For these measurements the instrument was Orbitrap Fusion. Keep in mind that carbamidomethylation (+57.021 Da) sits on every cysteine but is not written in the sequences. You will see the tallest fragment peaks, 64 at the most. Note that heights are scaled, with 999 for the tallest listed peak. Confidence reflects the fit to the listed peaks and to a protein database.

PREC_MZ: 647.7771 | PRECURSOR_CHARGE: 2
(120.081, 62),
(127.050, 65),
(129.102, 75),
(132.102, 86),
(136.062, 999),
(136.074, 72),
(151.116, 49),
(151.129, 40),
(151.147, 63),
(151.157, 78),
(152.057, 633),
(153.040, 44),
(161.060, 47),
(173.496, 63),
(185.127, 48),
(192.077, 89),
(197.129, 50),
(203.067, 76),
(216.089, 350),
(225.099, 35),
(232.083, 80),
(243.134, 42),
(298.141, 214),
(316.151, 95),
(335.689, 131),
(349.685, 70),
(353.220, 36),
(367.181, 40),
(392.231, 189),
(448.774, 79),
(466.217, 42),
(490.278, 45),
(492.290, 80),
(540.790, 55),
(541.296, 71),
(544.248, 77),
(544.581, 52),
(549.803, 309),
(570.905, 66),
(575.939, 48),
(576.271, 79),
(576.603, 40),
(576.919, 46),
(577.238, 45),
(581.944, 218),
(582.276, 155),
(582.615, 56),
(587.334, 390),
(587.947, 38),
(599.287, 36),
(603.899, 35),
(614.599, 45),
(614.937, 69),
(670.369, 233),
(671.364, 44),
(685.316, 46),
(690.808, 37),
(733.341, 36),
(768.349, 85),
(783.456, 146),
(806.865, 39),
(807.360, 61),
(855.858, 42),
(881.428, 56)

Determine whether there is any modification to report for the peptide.
Yes. Mods: phosphorylation on T5, phosphorylation on S9 and a heavy SILAC label on R10.

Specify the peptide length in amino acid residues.
Residue count: 10.

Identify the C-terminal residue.
The residue is arginine (R).

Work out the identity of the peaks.
y1 +R[+10.0083] at 185.127; y5 at 685.316; b2 +DS at 203.067; b3 +L at 316.151; y3-H3PO4 at 353.220; y4-H3PO4 at 490.278; y5-H3PO4 at 587.334; y6-H3PO4 at 768.349; y7-H3PO4 at 881.428; y9-H3PO4++ at 541.296; b3-H2O at 298.141

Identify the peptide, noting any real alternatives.
1. DSLIT[+79.9663]PHVS[+79.9663]R[+10.0083], 99%

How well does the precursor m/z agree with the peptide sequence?
Since the calculated m/z is 647.7770, the error works out to +0.1 ppm.